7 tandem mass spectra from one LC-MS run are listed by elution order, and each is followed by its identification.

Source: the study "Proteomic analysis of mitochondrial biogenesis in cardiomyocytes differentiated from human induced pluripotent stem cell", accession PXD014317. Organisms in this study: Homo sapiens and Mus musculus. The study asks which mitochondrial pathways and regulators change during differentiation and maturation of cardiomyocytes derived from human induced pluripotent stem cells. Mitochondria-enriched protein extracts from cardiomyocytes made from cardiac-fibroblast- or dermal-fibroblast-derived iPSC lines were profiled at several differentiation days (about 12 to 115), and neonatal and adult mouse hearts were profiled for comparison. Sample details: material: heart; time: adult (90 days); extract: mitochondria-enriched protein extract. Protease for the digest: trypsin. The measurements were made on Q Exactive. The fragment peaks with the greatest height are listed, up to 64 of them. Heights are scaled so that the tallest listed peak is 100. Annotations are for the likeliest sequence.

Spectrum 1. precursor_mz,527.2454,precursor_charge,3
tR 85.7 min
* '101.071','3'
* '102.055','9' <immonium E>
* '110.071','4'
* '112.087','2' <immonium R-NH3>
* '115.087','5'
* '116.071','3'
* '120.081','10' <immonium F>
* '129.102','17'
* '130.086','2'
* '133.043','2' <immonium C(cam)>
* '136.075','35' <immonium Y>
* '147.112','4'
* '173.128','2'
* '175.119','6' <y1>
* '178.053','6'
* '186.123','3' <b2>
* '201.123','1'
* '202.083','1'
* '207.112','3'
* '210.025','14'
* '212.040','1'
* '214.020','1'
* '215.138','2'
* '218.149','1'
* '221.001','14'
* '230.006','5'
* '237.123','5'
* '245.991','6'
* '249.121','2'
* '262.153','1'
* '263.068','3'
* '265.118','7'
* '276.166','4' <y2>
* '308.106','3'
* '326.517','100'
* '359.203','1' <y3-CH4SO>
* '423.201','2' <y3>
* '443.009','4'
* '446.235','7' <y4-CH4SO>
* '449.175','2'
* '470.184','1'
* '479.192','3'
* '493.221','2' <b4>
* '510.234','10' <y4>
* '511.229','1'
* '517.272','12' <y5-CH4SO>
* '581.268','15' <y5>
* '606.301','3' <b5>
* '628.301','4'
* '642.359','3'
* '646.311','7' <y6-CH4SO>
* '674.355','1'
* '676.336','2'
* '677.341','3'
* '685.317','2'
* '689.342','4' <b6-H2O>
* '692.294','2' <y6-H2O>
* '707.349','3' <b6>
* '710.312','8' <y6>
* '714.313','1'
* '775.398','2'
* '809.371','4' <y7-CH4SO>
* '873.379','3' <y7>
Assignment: GKFC[Carbamidomethyl]LTYEASM[Oxidation]TR
Posterior probability: 0.99
Other candidates: none found
Molecular formula: C67H106N18O22S2; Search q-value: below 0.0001; Stretches of unproven order: G1-K2, F3-C4

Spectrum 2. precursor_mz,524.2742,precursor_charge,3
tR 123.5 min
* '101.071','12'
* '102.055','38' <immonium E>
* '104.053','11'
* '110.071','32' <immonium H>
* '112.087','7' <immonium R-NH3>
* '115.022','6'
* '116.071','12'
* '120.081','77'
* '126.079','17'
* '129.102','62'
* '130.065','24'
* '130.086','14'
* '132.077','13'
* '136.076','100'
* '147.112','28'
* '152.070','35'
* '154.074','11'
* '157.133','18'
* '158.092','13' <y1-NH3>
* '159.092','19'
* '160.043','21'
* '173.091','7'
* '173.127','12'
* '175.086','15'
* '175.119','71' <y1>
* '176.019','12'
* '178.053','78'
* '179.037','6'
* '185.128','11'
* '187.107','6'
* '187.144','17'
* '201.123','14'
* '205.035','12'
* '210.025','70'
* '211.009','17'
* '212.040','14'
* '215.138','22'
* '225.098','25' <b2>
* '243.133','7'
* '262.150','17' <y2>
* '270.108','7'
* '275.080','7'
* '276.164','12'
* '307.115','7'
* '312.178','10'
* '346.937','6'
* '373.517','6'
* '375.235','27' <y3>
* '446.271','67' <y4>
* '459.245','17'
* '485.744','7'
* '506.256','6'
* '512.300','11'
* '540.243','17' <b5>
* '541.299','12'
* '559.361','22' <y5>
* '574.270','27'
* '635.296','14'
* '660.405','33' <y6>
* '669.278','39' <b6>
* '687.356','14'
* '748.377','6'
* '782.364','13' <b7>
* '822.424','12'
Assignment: SHSEVELETLALSR
Posterior probability: 0.99
Other candidates: none found
Molecular formula: C66H111N19O25; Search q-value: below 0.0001; Species: Mus musculus; Stretches of unproven order: S1-H2, S3-V5

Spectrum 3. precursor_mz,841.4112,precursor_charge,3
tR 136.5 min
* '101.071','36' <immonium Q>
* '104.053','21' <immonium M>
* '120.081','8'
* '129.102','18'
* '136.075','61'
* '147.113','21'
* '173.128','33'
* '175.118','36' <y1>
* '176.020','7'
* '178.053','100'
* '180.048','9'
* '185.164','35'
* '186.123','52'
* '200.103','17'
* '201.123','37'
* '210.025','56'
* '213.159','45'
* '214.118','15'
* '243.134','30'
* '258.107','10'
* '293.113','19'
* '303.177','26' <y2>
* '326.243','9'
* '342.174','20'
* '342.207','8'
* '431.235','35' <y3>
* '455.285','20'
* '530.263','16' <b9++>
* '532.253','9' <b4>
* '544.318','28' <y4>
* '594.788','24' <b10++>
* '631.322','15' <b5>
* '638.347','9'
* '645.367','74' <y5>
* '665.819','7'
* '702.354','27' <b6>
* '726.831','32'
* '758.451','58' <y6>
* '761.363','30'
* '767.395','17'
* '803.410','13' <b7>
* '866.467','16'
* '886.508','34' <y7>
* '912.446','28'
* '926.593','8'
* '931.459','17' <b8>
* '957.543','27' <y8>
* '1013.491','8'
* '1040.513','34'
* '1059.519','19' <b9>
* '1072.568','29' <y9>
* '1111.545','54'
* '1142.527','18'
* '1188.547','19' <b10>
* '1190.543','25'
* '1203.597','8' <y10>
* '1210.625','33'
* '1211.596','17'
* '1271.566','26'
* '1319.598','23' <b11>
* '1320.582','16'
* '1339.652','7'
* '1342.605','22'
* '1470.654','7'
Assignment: ERVM[Oxidation]VATQQEMMDAQLTLQQR
Posterior probability: 0.99
Other candidates: none found
Molecular formula: C102H176N32O36S3; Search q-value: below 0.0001; Species: Mus musculus; Stretches of unproven order: E1-M4
Another precursor seems to contribute: NVQAEEM[Oxidation]VEFSSGLK (2+, m/z 842.40): 147.113: y1 | 214.118: b2 | 342.174: b3 | 638.347: y6 | 767.395: y7 | 1013.491: y9

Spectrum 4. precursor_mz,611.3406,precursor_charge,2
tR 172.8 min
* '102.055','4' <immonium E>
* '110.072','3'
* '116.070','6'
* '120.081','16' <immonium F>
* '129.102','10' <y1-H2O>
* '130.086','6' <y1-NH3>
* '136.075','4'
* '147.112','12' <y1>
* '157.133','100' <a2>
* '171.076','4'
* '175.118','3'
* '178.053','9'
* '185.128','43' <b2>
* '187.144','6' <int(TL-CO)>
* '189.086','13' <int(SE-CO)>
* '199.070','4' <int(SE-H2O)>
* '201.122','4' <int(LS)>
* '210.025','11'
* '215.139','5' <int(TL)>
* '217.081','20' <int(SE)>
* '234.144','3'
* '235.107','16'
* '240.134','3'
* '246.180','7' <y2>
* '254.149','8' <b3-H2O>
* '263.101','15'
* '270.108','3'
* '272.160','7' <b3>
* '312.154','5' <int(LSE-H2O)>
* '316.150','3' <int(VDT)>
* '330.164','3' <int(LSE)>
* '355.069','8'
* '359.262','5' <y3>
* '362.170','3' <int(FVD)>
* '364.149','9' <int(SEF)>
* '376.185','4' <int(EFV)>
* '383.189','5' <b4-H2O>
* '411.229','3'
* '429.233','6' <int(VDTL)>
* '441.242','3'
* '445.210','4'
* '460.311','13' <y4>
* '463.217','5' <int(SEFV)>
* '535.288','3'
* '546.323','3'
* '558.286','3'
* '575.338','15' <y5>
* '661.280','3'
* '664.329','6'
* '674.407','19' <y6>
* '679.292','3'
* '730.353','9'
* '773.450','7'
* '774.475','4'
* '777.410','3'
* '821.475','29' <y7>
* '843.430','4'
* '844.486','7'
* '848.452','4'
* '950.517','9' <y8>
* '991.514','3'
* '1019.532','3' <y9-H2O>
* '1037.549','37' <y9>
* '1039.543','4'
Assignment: ALSEFVDTLVK
Posterior probability: 0.99
Other candidates: none found
Molecular formula: C56H92N12O18; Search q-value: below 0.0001; Species: Mus musculus; Stretches of unproven order: A1-L2

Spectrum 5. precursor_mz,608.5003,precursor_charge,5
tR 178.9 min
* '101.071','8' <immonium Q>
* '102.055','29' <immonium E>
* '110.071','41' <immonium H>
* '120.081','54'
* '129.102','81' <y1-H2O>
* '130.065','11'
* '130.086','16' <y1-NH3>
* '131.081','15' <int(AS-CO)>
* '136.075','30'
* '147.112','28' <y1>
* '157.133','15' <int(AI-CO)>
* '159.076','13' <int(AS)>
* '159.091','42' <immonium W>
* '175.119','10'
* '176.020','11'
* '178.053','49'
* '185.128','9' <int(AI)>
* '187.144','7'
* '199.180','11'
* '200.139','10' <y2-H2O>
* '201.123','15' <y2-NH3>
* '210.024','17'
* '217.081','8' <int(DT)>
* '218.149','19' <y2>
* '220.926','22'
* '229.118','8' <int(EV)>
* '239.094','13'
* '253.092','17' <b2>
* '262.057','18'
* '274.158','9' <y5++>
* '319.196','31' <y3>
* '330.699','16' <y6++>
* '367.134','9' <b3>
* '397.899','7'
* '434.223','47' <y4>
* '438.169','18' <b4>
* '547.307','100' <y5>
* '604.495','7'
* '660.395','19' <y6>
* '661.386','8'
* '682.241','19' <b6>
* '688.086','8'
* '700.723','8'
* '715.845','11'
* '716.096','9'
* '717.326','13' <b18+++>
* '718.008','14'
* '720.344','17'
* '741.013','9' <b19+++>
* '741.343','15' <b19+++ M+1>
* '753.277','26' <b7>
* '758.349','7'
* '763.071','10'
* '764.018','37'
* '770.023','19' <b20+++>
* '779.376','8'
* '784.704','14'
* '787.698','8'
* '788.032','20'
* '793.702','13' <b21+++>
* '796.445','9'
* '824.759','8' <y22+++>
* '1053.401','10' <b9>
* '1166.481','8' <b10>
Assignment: HDNAEDAWNLKQEVDRLDASAILDTAK
Posterior probability: 0.99
Other candidates: none found
Molecular formula: C129H204N38O47; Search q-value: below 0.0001; Species: Mus musculus; Stretches of unproven order: H1-D2, W8-N9, K11-D18

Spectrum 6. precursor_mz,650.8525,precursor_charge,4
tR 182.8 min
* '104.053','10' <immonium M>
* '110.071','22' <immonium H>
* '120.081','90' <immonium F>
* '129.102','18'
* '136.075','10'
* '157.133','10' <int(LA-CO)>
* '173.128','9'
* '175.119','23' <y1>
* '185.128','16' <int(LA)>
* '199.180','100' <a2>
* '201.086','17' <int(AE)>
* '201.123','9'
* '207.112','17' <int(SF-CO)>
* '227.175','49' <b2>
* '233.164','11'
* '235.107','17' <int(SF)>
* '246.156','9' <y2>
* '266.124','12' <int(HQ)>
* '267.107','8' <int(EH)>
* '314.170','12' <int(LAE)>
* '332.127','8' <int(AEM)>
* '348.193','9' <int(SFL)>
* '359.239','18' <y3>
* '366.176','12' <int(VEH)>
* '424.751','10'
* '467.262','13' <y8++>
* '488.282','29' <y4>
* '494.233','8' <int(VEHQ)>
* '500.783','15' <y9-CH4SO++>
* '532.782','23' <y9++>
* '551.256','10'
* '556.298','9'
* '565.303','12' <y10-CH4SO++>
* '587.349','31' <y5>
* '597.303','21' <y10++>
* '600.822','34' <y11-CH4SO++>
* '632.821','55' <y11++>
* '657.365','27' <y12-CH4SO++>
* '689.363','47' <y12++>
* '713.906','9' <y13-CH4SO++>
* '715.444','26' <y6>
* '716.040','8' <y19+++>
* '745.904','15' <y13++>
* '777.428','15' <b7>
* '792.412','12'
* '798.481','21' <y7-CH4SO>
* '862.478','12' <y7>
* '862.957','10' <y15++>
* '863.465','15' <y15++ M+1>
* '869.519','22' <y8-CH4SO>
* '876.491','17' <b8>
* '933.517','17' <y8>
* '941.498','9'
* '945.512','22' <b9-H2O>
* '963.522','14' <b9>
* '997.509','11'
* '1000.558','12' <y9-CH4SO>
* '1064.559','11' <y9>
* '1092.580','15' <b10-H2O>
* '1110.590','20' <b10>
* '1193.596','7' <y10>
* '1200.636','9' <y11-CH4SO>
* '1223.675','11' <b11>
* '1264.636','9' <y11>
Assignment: LLVEHQGVSFLLAEMAM[Oxidation]KVELAR
Posterior probability: 0.99
Other candidates: none found
Molecular formula: C116H194N30O33S2; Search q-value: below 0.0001; Species: Mus musculus; Stretches of unproven order: V3-E4, H5-G7

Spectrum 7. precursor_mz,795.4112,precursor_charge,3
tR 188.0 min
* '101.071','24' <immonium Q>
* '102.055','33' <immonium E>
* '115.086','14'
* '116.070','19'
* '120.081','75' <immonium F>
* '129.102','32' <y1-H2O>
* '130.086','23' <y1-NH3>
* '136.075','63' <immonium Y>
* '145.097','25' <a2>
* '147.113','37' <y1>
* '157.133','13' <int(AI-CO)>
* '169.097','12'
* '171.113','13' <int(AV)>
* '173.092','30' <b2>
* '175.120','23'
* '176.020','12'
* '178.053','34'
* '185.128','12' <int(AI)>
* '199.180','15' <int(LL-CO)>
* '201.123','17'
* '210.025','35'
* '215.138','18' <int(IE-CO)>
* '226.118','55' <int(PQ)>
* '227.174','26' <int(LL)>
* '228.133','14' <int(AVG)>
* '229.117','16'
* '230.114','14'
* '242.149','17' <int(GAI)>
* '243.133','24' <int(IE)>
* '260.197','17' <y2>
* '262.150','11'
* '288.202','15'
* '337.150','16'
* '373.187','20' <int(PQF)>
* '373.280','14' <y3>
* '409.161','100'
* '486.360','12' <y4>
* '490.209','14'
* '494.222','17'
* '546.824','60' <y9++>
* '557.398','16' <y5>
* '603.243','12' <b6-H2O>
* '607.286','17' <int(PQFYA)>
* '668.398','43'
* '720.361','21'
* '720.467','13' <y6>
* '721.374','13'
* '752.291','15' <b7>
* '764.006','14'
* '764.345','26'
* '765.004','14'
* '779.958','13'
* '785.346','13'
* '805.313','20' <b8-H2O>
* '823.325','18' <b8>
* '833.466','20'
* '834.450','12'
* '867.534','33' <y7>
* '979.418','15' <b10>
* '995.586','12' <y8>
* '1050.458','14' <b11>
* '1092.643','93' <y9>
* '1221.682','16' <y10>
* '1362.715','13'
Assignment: TADGEFMAVGAIEPQFYALLLK
Posterior probability: 0.99
Other candidates: none found
Molecular formula: C111H170N24O32S; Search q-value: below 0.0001; Species: Mus musculus; Stretches of unproven order: T1-A2, D3-M7, V9-G10